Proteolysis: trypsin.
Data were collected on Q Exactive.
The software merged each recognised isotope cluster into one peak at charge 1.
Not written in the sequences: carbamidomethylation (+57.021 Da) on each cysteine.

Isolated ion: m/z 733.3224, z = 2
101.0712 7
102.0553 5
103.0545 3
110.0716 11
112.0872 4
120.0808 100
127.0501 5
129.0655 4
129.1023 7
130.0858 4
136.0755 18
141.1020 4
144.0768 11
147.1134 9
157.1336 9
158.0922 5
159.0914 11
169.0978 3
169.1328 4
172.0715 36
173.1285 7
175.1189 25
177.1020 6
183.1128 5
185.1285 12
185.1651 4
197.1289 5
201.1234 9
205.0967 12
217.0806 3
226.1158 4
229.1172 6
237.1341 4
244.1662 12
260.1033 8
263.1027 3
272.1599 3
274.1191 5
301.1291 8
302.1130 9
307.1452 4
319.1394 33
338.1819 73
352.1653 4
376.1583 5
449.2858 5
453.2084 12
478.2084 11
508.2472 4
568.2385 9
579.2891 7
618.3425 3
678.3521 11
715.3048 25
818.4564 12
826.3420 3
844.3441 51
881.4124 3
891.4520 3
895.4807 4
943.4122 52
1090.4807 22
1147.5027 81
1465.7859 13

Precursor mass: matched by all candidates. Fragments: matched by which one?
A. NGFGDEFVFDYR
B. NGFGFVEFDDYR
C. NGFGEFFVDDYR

B, sequence NGFGFVEFDDYR.

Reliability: 99%
Fragment assignments: 175.1189 = y1; 338.1819 = y2; 453.2084 = y3; 568.2385 = y4; 715.3048 = y5; 844.3441 = y6; 943.4122 = y7; 1090.4807 = y8; 1147.5027 = y9; 172.0715 = b2; 319.1394 = b3; 376.1583 = b4; 158.0922 = y1-NH3; 826.3420 = y6-H2O; 301.1291 = b3-H2O; 302.1130 = b3-NH3; 144.0768 = a2; 177.1020 = int GF-CO; 201.1234 = int VE-CO; 205.0967 = int GF; 229.1172 = int VE; 263.1027 = int FD; 352.1653 = int FGF; 102.0553 = imm E; 112.0872 = imm R-NH3; 120.0808 = imm F; 136.0755 = imm Y